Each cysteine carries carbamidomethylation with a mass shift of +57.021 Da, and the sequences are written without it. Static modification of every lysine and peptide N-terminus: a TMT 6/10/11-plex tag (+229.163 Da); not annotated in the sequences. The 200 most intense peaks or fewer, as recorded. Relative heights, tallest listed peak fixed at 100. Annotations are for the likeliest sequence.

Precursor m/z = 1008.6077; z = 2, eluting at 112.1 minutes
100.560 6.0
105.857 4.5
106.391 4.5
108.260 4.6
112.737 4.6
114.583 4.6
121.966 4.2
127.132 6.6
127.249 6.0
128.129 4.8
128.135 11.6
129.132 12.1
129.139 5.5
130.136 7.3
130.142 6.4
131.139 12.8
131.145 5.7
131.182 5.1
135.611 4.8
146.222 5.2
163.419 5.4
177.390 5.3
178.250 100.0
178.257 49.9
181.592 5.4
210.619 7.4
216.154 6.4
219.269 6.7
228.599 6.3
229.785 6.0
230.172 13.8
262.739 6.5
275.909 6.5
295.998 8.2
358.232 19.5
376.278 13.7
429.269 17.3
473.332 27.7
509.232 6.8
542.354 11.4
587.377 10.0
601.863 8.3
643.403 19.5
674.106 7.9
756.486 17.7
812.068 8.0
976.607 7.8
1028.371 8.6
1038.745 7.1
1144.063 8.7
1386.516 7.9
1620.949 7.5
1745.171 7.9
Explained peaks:
* 376.278 = y1 +K
* 473.332 = y2 +P
* 587.377 = y3 +N
* 358.232 = b1 +Q
* 429.269 = b2 +A
* 542.354 = b3 +L
* 643.403 = b4 +T
* 756.486 = b5 +L
* 976.607 = prec-CH4SO^2
* 230.172 = whole tag
* 127.132 = reporter
* 128.129 = reporter
* 128.135 = reporter
* 129.132 = reporter
* 129.139 = reporter
* 130.136 = reporter
* 130.142 = reporter
* 131.139 = reporter
* 131.145 = reporter
Peptide matches:
1) QALTLLM[Oxidation]ATLQNPK - 99%
Molecular formula: C84[13C]8H160N20[15N]2O25S
Monoisotopic mass: 2015.1855 Da
Mass error: +7.6 ppm
Explained intensity: 40%
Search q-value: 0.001
Protein: ABC transporter related (Dhaf_2830, B8FXD5)
Residues: 155-168
Measured neutral mass: 2015.201 Da
Order not fixed by the main ion series: L6-Q11

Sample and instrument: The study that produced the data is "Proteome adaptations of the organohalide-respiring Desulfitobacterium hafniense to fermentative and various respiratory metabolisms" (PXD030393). Species of origin: Desulfitobacterium hafniense DCB-2. The protein sample was treated with trypsin for digestion. MS instrument: Orbitrap Fusion Lumos | fragmentation: HCD.